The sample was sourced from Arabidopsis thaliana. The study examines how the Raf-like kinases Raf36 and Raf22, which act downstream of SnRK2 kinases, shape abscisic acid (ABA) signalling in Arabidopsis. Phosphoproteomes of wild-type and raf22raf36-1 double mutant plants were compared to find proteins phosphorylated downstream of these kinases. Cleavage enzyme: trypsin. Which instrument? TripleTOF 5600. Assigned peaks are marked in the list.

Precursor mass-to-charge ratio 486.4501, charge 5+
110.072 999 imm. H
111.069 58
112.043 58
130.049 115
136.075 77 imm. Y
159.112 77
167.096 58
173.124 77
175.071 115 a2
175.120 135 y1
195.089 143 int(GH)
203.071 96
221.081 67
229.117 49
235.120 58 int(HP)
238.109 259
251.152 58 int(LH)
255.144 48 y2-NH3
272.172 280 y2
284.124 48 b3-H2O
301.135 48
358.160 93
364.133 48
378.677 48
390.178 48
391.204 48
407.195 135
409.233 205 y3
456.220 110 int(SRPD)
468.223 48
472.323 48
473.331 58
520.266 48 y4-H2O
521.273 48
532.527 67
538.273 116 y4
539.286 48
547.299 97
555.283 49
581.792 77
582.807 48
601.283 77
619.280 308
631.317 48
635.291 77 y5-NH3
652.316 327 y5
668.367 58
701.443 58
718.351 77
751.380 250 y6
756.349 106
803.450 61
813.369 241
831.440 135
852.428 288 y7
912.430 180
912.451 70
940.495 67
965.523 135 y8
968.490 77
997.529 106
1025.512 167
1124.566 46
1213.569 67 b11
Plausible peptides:
#1 DSVGHYSRPDVLHLTVNEHPR, probability 0.90
Modified residues: none
Chemical formula: C105H162N34O33
Bond coverage: 9 of 20
Observed mass: 2427.214 Da
Specificity: one end was not made by the enzyme
Residues the ladder does not order: D1-V11, L12-H13